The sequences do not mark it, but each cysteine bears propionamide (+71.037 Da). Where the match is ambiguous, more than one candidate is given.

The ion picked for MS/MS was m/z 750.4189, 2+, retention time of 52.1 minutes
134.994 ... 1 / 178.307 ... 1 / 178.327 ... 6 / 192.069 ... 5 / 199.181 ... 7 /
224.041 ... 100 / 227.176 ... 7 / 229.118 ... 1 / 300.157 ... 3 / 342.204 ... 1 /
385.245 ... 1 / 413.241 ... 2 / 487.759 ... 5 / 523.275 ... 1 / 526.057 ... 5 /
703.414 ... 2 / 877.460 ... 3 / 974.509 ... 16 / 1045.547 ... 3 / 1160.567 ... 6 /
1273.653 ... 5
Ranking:
1. ILLDAPCSATGVIR, probability 0.90
Modifications: only the fixed ones; Chemical formula: C65H114N18O20S; Precursor error: +3.7 ppm; Intensity explained: 34%; Bonds covered: 6 of 13; Order not shown by the fragments: S8-R14
Ions assigned:
y9 974.509
b2 227.176
a2 199.181
y11 1160.567
y9^2 487.759
y12 1273.653
y10 1045.547
internal LDA 300.157
y8 877.460
internal LLDA 413.241
y7 703.414
internal LLD 342.204
y10^2 523.275

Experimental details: Recorded for this sample: organism: Arabidopsis thaliana; material: recombinant DMC1 protein purified from Escherichia coli; treatment: in vitro ubiquitination assay. The enzyme used for digestion was trypsin. Mass spectrometer: Orbitrap Fusion Lumos.